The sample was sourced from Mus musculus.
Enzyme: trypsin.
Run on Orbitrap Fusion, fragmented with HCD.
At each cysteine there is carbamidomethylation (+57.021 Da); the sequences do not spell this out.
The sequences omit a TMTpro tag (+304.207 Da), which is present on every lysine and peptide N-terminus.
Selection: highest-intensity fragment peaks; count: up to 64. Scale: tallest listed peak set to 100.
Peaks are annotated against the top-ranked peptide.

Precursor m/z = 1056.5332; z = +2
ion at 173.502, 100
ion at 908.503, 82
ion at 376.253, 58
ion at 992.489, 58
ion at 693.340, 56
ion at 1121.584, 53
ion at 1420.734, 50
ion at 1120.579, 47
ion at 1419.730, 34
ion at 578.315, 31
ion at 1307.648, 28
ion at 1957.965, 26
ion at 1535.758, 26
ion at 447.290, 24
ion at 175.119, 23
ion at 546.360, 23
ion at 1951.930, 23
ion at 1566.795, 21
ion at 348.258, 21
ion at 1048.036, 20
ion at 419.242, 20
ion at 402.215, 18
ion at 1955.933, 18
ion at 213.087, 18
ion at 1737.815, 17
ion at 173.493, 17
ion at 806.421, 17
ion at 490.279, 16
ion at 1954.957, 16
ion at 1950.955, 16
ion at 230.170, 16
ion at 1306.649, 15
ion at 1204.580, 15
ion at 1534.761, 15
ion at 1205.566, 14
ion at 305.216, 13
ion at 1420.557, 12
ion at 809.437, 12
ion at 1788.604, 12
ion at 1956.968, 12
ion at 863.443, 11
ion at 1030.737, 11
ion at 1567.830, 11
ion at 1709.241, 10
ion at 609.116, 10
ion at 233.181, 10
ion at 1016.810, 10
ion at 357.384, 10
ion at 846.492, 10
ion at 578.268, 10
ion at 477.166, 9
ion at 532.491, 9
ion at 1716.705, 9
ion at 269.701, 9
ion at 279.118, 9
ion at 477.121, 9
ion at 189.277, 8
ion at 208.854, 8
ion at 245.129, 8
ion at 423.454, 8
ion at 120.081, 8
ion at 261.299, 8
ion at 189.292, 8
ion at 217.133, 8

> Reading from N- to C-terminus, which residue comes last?
R = arginine.

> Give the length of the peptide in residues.
It contains 17 residues.

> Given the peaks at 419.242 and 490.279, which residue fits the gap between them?
The gap equals 71.037 and corresponds to alanine (A), which has a residue mass of 71.037.

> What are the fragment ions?
175.119 → y1
419.242 → y3
490.279 → y4
809.437 → y7
908.503 → y8
1120.579 → y10
1306.649 → y12
1419.730 → y13
1534.761 → y14
376.253 → b1
578.315 → b3
693.340 → b4
806.421 → b5
863.443 → b6
992.489 → b7
1204.580 → b9
402.215 → y3-NH3
348.258 → a1
213.087 → int PD
217.133 → int PF-CO
245.129 → int PF
120.081 → imm(F)
305.216 → tag ion
1121.584 → y10 isotope
1420.734 → y13 isotope
1535.758 → y14 isotope

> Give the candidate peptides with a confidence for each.
ASDDLGEPDVFATAPFR
Estimated confidence: 99%

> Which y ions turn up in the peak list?
y1, y3, y4, y7, y8, y10, y12, y13 and y14.